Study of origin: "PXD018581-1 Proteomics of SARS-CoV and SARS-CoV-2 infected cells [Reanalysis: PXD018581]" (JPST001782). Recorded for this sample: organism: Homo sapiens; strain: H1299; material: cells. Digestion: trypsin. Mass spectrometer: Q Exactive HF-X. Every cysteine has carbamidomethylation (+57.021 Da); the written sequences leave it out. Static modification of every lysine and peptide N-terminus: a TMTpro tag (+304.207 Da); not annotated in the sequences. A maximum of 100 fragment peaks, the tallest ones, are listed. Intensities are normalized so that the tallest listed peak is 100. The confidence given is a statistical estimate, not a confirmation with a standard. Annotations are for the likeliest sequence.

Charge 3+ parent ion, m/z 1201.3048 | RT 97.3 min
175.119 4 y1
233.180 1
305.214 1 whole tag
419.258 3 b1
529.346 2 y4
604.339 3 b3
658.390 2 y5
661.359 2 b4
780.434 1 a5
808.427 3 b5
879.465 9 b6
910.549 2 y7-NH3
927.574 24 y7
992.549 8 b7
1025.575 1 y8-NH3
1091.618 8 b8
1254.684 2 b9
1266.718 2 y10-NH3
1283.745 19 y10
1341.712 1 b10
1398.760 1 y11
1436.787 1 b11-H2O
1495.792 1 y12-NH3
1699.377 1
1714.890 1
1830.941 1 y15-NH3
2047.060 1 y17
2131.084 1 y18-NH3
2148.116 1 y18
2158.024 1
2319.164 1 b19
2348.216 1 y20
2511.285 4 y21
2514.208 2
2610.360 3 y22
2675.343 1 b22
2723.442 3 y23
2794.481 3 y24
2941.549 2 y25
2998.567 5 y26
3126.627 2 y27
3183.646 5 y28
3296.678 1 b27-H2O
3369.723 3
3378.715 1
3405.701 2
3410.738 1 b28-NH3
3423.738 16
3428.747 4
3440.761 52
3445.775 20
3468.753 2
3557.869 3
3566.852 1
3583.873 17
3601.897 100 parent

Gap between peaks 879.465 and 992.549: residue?
The difference is 113.084, which corresponds to leucine or isoleucine (L/I), residue mass 113.084.

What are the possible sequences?
NGQGFALVYSITAQSTFNDLQDLREQILR (prob. 99%)

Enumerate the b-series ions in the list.
b1, b3, b4, b5, b6, b7, b8, b9, b10, b19 and b22.

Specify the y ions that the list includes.
y1, y4, y5, y7, y10, y11, y17, y18, y20, y21, y22, y23, y24, y25, y26, y27 and y28.

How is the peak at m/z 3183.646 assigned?
m/z: 3183.646 | Ion: y28 | Description: the last 28 residues (GQGFALVYSITAQSTFNDLQDLREQILR), charge 1+